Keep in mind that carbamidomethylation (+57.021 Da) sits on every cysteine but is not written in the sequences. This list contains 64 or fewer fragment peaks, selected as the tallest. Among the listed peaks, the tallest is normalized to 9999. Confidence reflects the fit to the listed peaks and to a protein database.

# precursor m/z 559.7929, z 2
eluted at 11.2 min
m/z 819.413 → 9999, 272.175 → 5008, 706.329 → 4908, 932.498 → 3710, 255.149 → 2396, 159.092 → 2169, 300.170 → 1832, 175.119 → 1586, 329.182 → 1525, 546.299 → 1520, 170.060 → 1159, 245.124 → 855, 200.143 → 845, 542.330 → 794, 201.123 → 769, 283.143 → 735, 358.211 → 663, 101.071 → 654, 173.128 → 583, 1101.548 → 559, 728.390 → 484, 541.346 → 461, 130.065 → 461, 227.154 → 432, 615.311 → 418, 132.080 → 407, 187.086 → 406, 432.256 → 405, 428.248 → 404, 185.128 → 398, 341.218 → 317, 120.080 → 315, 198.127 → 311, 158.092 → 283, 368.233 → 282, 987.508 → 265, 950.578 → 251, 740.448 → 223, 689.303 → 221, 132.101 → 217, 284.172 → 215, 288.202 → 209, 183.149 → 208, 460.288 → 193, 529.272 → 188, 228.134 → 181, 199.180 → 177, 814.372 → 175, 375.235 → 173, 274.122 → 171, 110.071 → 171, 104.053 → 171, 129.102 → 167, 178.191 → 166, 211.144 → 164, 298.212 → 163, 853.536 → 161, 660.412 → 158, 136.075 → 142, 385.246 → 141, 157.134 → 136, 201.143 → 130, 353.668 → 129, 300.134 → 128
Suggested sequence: WLLCNGSLR (prob. 99%)
Modified residues: only the fixed ones
Formula: C49H79N15O13S
Calculated mass: 1117.5702 Da
Precursor error: +0.9 ppm
Explained intensity: 65%
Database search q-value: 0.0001
Order taken from the database: none
Labelled peaks: 158.092 is y1-NH3, 159.092 is immonium W, 173.128 is SL-CO internal, 175.119 is y1, 201.123 is SL internal, 272.175 is a2, 274.122 is LC internal, 288.202 is y2, 300.170 is b2, 353.668 is y6++, 358.211 is y3-NH3, 375.235 is y3, 432.256 is y4, 529.272 is y5-NH3, 546.299 is y5, 689.303 is y6-NH3, 706.329 is y6, 819.413 is y7, 932.498 is y8

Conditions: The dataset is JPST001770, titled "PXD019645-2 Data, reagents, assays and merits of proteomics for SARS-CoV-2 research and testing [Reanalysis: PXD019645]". Protein digestion was performed with trypsin. Acquisition instrument: Orbitrap Fusion Lumos.